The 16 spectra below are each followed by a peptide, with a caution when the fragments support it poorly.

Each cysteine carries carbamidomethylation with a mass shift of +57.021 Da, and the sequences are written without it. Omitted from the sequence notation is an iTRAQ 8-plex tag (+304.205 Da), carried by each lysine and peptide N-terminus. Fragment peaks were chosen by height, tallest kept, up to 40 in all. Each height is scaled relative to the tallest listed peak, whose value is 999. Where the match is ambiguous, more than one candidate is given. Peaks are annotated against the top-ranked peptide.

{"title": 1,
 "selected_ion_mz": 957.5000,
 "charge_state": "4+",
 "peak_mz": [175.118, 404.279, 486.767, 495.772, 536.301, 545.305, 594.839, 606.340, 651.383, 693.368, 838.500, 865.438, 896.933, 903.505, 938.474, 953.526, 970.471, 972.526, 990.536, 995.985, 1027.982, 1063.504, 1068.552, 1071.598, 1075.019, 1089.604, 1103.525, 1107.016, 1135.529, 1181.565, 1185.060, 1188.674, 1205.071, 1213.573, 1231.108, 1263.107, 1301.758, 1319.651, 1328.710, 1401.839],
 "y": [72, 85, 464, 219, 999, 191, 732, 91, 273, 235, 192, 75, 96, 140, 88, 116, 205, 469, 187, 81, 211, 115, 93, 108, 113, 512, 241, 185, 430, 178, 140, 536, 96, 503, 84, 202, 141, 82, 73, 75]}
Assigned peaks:
- 175.118: y1 +R
- 838.500: y5
- 953.526: y6 +D
- 1068.552: y7 +D
- 1328.710: y9 +FL
- 896.933: y13(2+)
- 970.471: y14(2+) +F
- 1027.982: y15(2+) +D
- 1063.504: y16(2+) +A
- 1107.016: y17(2+) +S
- 1135.529: y18(2+) +G
- 1185.060: y19(2+) +V
- 1213.573: y20(2+) +G
- 1263.107: y21(2+) +V
- 1319.651: y22(2+) +I
- 404.279: b1 +V
- 606.340: b3 +SD
- 693.368: b4 +S
- 903.505: b6 +PL
- 990.536: b7 +S
- 1089.604: b8 +V
- 1188.674: b9 +V
- 1301.758: b10 +I
- 938.474: y14-CH4SO(2+)
- 995.985: y15-CH4SO(2+)
- 1075.019: y17-CH4SO(2+)
- 1103.525: y18-CH4SO(2+)
- 1181.565: y20-CH4SO(2+)
- 1231.108: y21-CH4SO(2+)
- 972.526: b7-H2O
- 1071.598: b8-H2O
Peptide: VSDSPLSVVIVGVGSADFTSM[Oxidation]EFLDDSSGKR with an M+1 precursor 99%
Theoretical neutral mass: 3824.9604 Da | Observed mass: 3825.971 Da (M+1 peak)

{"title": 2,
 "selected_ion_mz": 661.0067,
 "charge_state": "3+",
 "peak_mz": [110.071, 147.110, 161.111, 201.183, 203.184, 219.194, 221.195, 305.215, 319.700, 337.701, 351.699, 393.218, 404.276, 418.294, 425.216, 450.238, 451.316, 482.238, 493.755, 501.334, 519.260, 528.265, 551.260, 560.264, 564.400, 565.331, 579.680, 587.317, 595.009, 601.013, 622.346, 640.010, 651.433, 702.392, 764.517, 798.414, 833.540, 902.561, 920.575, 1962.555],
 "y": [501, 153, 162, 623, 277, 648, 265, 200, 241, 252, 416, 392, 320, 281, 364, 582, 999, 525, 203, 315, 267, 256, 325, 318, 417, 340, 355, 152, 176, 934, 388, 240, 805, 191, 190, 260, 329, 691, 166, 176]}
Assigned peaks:
- 451.316: y1 +K
- 564.400: y2 +L
- 651.433: y3 +S
- 764.517: y4 +L
- 418.294: b1 +L
- 565.331: b2 +M[Oxidation]
- 702.392: b3 +H
- 351.699: b3(2+)
- 425.216: b4(2+) +M[Oxidation]
- 482.238: b5(2+) +N
- 833.540: y5-H3PO4
- 920.575: y6-H3PO4
- 501.334: b2-CH4SO
- 560.264: b7-H3PO4(2+)
- 110.071: imm. H
- 305.215: tag ion
Peptide: LM[Oxidation]HM[Oxidation]NSS[Phospho]LSLK 85% or LM[Oxidation]HM[Oxidation]NS[Phospho]SLSLK 10%
Same sequence; the site is what is uncertain.
Theoretical neutral mass: 1980.0035 Da | Observed mass: 1979.998 Da

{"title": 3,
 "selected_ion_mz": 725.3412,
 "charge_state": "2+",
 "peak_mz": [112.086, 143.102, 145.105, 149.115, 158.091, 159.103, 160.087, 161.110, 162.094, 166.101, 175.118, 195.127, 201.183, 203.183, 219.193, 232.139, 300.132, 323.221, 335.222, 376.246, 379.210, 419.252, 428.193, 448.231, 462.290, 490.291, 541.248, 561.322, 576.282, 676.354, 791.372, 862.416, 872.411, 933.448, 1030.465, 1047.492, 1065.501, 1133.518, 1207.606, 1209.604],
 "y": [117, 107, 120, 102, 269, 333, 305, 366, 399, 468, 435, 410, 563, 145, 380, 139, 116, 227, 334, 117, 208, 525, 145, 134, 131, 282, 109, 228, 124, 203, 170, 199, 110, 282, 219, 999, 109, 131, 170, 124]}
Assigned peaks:
- 175.118: y1 +R
- 232.139: y2 +G
- 379.210: y3 +F
- 419.252: b1 +N
- 490.291: b2 +A
- 561.322: b3 +A
- 158.091: y1-NH3
- 448.231: y4-H3PO4
- 576.282: y5-H3PO4
- 791.372: y7-H3PO4
- 862.416: y8-H3PO4
- 933.448: y9-H3PO4
- 462.290: a2
- 676.354: precursor-H3PO4(2+)
- 112.086: imm. R-NH3
Peptide: NAASQQS[Phospho]FGR 95%
Theoretical neutral mass: 1448.6716 Da | Observed mass: 1448.668 Da

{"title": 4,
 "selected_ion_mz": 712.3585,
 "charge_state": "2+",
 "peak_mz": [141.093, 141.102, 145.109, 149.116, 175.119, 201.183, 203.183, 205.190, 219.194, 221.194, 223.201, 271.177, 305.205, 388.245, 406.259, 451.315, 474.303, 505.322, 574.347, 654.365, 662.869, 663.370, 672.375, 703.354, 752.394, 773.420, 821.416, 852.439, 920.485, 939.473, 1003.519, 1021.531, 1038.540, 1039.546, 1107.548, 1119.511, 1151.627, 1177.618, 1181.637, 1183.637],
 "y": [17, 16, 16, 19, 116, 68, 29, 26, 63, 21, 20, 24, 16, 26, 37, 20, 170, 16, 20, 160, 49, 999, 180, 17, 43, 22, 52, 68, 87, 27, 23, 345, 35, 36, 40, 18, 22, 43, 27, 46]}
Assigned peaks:
- 175.119: y1 +R
- 474.303: y4 +SVL
- 752.394: y6 +YD
- 406.259: b1 +T
- 271.177: y2-NH3
- 821.416: y7-H3PO4
- 920.485: y8-H3PO4
- 574.347: b3-H3PO4
- 852.439: b5-H3PO4
- 939.473: b6-H3PO4
- 1038.540: b7-H3PO4
- 1151.627: b8-H3PO4
- 663.370: precursor-H3PO4(2+)
- 703.354: precursor-H2O(2+)
- 1039.546: b7-H3PO4 M+1
Peptide: TVS[Phospho]YDSVLR 99%
Theoretical neutral mass: 1422.7063 Da | Observed mass: 1422.702 Da

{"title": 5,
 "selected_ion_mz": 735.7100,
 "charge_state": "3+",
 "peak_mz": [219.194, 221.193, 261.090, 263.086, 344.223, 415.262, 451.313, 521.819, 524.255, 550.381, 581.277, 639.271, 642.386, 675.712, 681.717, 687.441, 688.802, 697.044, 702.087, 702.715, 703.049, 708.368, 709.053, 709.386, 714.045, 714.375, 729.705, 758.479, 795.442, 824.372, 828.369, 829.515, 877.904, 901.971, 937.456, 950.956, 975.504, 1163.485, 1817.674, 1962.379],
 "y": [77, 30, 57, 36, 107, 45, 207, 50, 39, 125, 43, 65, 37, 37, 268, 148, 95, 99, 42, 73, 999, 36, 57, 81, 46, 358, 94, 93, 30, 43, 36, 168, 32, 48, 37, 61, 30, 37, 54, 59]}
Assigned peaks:
- 451.313: y1 +K
- 550.381: y2 +V
- 687.441: y3 +H
- 344.223: y3(2+)
- 758.479: y4 +A
- 829.515: y5 +A
- 415.262: y5(2+)
- 521.819: y7(2+) +NV
- 642.386: y9(2+) +LQ
- 1163.485: b7
- 828.369: b12(2+)
- 877.904: b13(2+) +V
- 824.372: b5-H3PO4
- 937.456: b6-H3PO4
- 703.049: precursor-H3PO4(3+)
- 714.375: precursor-CH4SO(3+)
- 729.705: precursor-H2O(3+)
Peptide: SEM[Oxidation]SS[Phospho]LQNVAAHVK 50% or SEM[Oxidation]S[Phospho]SLQNVAAHVK 30% or S[Phospho]EM[Oxidation]SSLQNVAAHVK 20%
Same sequence; the site is what is uncertain.
Observed mass: 2204.108 Da

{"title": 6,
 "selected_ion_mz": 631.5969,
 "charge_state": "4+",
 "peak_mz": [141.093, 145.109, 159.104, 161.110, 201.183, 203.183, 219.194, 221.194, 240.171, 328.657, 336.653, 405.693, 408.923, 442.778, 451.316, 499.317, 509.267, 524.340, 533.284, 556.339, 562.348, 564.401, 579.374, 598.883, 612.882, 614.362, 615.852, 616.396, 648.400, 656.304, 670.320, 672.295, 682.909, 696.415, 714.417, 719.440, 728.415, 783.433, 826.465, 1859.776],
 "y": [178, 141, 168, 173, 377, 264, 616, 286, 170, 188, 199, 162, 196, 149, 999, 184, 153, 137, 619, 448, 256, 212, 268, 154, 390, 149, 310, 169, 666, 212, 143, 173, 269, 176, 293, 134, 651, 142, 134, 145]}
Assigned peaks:
- 451.316: y1 +K
- 579.374: y2 +Q
- 783.433: y4 +GM[Oxidation]
- 442.778: b2(2+) +M[Oxidation]K
- 499.317: b3(2+) +I
- 556.339: b4(2+) +N
- 612.882: b5(2+) +I
- 648.400: b6(2+) +A
- 728.415: b7(2+) +C
- 562.348: y2-NH3
- 719.440: y4-CH4SO
Peptide: M[Oxidation]KINIACPSTGM[Oxidation]QK 98%
Theoretical neutral mass: 2522.3787 Da | Observed mass: 2522.358 Da

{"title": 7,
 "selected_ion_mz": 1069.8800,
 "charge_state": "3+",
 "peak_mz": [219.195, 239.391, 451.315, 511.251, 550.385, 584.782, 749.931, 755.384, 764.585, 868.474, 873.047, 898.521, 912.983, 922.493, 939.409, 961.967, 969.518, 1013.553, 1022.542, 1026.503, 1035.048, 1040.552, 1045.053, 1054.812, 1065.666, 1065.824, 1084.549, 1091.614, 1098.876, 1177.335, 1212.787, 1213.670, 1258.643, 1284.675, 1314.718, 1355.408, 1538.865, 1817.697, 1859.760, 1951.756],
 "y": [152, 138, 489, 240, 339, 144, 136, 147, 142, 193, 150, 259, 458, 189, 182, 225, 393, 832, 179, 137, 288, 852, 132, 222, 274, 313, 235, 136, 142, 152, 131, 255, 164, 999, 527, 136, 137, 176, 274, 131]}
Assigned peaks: no assignments
Peptide: no peptide assigned
Observed mass: 3206.618 Da

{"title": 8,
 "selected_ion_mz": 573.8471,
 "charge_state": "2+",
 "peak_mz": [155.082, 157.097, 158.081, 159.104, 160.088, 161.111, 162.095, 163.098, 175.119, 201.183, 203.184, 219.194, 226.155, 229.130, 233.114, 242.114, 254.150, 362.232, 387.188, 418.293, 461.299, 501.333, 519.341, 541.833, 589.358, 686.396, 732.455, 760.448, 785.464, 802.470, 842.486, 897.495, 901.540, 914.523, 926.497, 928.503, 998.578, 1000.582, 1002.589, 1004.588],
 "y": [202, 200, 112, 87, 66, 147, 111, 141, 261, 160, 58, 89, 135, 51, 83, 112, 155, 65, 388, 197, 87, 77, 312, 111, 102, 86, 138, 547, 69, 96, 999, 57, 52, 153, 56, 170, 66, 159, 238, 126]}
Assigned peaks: no assignments
Peptide: no peptide assigned
Observed mass: 1145.680 Da

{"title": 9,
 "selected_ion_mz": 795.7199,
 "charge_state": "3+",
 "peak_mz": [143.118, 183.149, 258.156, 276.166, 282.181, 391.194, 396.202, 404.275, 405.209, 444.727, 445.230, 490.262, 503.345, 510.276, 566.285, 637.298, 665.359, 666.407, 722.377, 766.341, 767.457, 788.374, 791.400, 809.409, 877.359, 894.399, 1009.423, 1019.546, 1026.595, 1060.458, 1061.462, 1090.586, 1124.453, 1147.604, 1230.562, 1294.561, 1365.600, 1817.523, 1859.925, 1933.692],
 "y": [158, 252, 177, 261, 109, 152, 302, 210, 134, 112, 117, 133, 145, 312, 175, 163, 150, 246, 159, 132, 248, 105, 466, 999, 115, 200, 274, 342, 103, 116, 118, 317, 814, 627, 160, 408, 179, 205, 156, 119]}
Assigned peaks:
- 276.166: y2 +TR
- 391.194: y3 +D
- 490.262: y4 +V
- 637.298: y5 +M[Oxidation]
- 766.341: y6 +E
- 894.399: y7 +Q
- 1009.423: y8 +D
- 1124.453: y9 +D
- 1294.561: y11 +GI
- 1365.600: y12 +A
- 788.374: y14(2+) +PL
- 566.285: b2 +NM[Oxidation]
- 665.359: b3 +V
- 722.377: b4 +G
- 809.409: b5 +S
- 1019.546: b7 +PL
- 1090.586: b8 +A
- 1147.604: b9 +G
- 258.156: y2-H2O
- 1060.458: y9-CH4SO
- 1230.562: y11-CH4SO
- 791.400: b5-H2O
- 1026.595: b8-CH4SO
- 282.181: internal PLA
- 1061.462: y9-CH4SO M+1
Peptide: NM[Oxidation]VGSPLAGIDDQEM[Oxidation]VDTR with an M+1 precursor 99%
Theoretical neutral mass: 2383.1302 Da | Observed mass: 2384.138 Da (M+1 peak)

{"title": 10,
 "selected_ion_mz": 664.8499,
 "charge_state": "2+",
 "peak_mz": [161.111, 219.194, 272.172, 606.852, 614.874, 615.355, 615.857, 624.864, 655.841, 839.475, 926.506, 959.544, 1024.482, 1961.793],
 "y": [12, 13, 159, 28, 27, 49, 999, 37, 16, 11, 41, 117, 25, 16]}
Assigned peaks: no assignments
Peptide: no confident match
Observed mass: 1327.685 Da

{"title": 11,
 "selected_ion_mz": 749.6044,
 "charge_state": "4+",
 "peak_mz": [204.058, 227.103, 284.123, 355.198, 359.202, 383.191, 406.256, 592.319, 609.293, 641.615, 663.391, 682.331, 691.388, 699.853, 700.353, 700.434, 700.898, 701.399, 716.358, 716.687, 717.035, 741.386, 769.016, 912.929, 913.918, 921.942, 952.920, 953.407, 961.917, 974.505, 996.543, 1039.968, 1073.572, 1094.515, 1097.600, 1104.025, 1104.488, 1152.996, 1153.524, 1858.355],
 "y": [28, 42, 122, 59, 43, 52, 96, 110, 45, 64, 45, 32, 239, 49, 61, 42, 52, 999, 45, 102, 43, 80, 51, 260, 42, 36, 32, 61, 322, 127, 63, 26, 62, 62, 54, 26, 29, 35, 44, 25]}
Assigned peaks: no assignments
Peptide: no confident match
Observed mass: 2994.388 Da

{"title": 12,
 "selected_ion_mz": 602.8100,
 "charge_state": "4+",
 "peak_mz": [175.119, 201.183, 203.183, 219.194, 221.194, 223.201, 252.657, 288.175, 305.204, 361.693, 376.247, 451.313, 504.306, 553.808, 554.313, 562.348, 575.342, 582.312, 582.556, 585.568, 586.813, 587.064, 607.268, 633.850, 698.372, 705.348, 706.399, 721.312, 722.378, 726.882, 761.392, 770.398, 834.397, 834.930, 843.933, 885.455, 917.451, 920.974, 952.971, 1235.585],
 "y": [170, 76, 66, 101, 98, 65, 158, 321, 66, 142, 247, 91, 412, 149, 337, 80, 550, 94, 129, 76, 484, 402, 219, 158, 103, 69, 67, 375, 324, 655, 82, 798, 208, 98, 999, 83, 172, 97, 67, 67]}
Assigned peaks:
- 175.119: y1 +R
- 607.268: y5
- 721.312: y6 +N
- 834.397: y7 +I
- 633.850: y8(2+) +K
- 698.372: y9(2+) +E
- 726.882: y10(2+) +G
- 770.398: y11(2+) +S
- 843.933: y12(2+) +F
- 917.451: y13(2+) +M[Oxidation]
- 952.971: y14(2+) +A
- 376.247: b1 +A
- 504.306: b2 +Q
- 575.342: b3 +A
- 722.378: b4 +M[Oxidation]
- 761.392: y11-H2O(2+)
- 834.930: y12-H2O(2+)
- 885.455: y13-CH4SO(2+)
- 920.974: y14-CH4SO(2+)
- 705.348: b4-NH3
- 586.813: precursor-CH4SO(4+)
- 562.348: internal EK
- 706.399: internal SGEK
- 587.064: precursor-CH4SO(4+) M+1
Peptide: AQAM[Oxidation]FSGEKINSTEDR 99%
Theoretical neutral mass: 2407.2263 Da | Observed mass: 2407.211 Da

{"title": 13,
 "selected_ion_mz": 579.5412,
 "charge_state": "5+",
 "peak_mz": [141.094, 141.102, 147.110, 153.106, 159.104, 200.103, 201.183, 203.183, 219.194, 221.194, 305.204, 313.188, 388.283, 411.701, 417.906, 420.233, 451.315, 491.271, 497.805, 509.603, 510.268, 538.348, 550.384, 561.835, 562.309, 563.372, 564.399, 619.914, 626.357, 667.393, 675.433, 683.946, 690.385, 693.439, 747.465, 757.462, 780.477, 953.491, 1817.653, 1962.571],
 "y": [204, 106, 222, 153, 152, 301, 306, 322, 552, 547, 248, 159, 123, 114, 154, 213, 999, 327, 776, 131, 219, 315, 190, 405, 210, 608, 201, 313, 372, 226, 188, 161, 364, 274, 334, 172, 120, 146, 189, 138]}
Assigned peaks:
- 451.315: y1 +K
- 564.399: y2 +L
- 693.439: y3 +E
- 563.372: y4(2+) +K
- 619.914: y5(2+) +L
- 683.946: y6(2+) +Q
- 757.462: y7(2+) +M[Oxidation]
- 420.233: b1 +D
- 491.271: b2 +A
- 562.309: b3 +A
- 497.805: b4(2+) +K
- 561.835: b5(2+) +Q
- 626.357: b6(2+) +E
- 690.385: b7(2+) +Q
- 675.433: y3-H2O
Peptide: DAAKQEQM[Oxidation]QLKELK with an M+1 precursor 98%
Theoretical neutral mass: 2891.6825 Da | Observed mass: 2892.670 Da (M+1 peak)

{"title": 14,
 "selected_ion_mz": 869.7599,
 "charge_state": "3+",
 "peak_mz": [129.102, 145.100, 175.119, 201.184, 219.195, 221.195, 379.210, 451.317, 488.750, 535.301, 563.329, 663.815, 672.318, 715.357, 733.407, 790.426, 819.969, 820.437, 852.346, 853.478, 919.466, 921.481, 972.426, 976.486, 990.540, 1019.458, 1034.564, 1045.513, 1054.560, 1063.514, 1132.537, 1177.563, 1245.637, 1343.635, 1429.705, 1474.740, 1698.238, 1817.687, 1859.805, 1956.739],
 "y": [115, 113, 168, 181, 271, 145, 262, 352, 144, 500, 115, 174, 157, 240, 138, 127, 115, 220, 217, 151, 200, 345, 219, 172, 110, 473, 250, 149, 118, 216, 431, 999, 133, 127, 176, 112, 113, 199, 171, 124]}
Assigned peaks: no assignments
Peptide: no reliable match
Observed mass: 2606.258 Da

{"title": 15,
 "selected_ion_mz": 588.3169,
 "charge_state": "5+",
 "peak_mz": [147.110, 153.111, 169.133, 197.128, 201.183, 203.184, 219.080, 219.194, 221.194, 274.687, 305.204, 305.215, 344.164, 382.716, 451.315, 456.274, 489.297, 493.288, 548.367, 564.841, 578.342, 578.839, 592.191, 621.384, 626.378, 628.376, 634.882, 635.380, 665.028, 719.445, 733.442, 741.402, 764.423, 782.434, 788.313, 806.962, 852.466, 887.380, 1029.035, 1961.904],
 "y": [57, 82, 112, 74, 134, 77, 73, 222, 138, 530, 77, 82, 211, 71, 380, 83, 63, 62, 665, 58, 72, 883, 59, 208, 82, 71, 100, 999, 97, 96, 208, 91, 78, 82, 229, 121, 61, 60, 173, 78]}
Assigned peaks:
- 451.315: y1 +K
- 548.367: y2 +P
- 274.687: y2(2+)
- 782.434: y4 +M[Oxidation]S
- 493.288: b2 +ST
- 578.839: b6(2+)
- 733.442: b9(2+) +LPV
- 806.962: b10(2+) +M[Oxidation]
- 1029.035: b14(2+)
- 764.423: y4-H2O
- 382.716: y4-H2O(2+)
- 626.378: b7-H2O(2+)
- 169.133: internal PV-CO
- 197.128: internal PV
- 219.080: internal M[Oxidation]A
- 344.164: internal PVM[Oxidation]
- 305.215: tag ion
Peptide: STSSGKLPVM[Oxidation]AEEDVM[Oxidation]SPK 98%
Theoretical neutral mass: 2936.5603 Da | Observed mass: 2936.548 Da

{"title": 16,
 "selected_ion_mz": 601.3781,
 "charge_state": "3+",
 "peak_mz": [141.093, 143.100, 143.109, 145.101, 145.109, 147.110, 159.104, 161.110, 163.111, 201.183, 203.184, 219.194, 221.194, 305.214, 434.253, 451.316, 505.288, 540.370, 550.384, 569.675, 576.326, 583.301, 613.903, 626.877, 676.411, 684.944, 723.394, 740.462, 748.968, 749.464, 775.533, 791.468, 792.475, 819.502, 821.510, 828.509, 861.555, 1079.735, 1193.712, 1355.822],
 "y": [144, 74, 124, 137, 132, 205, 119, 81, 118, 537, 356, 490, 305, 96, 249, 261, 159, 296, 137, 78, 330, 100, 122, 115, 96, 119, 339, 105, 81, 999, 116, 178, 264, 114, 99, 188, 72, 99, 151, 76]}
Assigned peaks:
- 451.316: y1 +K
- 550.384: y2 +V
- 1079.735: y4 +PK
- 540.370: y4(2+)
- 613.903: y5(2+) +F
- 684.944: y7(2+) +AA
- 434.253: b1 +E
- 505.288: b2 +A
- 576.326: b3 +A
- 723.394: b4 +F
- 626.877: b6(2+) +PK
- 676.411: b7(2+) +V
- 305.214: tag ion
Peptide: EAAFPKVK 99%
Theoretical neutral mass: 1801.1230 Da | Observed mass: 1801.112 Da

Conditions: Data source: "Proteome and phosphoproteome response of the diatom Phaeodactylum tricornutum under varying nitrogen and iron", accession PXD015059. The sample material stems from Phaeodactylum tricornutum. Trypsin digestion, iTRAQ 8-plex labelling, fractionation, IMAC phosphopeptide enrichment for phospho runs, LC-MS/MS on LTQ Orbitrap Velos or Velos Pro. The instrument in this experiment was LTQ Orbitrap Velos.